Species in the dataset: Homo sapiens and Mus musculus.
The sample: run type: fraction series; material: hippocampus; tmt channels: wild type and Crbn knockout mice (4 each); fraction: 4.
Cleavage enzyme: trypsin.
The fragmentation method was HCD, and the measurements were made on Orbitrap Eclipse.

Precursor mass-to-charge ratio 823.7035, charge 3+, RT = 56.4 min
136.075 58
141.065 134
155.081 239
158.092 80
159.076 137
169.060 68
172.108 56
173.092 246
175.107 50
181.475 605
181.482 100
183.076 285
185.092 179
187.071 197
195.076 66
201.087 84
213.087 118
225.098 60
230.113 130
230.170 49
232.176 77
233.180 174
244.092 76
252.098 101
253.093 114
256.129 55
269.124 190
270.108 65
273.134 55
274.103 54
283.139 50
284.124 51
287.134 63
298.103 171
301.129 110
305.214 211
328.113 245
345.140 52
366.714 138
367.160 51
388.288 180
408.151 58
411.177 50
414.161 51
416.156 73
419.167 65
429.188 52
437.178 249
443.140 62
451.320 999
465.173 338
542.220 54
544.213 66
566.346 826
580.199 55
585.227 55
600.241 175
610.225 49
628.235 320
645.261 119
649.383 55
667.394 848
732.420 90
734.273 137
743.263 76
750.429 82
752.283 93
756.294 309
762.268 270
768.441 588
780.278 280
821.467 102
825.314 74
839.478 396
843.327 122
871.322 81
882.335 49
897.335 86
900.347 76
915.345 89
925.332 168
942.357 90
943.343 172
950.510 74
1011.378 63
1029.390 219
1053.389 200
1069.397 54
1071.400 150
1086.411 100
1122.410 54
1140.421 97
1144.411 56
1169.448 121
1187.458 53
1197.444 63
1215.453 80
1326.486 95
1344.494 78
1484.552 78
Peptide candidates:
- EADPDDHYQSGEGTQATTDK[+304.2071] (0.99)
Modified residues: a TMTpro tag on K20; Formula: C95[13C]7H154N26[15N]2O43; Calculated mass: 2468.0900 Da; Precursor error: -0.5 ppm; Intensity explained: 68%; Backbone bonds with an ion: 11 of 19; Residues whose order the peaks leave open: E1-A2, D3-H7, S10-G11, G13-Q15
Identified fragments: immonium Y 136.075; internal GT-H2O 141.065; internal GT 159.076; a2+ 173.092; b2-H2O+ 183.076; internal DP-CO 185.092; internal AD 187.071; b2+ 201.087; internal DP 213.087; internal DH-CO 225.098; internal TQ 230.113; internal GEG 244.092; internal DH 253.093; internal GTQ-H2O 269.124; internal HY-CO 273.134; internal SGE 274.103; internal ADP 284.124; internal GTQ 287.134; b3-H2O+ 298.103; internal HY 301.129; cleaved tag 305.214; internal DPD 328.113; internal GEGT 345.140; internal DHY 416.156; internal HYQ 429.188; internal DPDD 443.140; y1+ 451.320; internal PDDH 465.173; internal DHYQ 544.213; y2+ 566.346; internal PDDHY 628.235; y3-H2O+ 649.383; y3+ 667.394; y4-H2O+ 750.429; a7+ 752.283; internal PDDHYQ 756.294; b7-H2O+ 762.268; y4+ 768.441; b7+ 780.278; y5-H2O+ 821.467; y5+ 839.478; a8+ 915.345; b8-H2O+ 925.332; b8+ 943.343; y6-NH3+ 950.510; b9-H2O+ 1053.389; b9+ 1071.400; b10-H2O+ 1140.421; a11+ 1187.458; b11-H2O+ 1197.444; b11+ 1215.453; b12-H2O+ 1326.486; b12+ 1344.494; b14-H2O+ 1484.552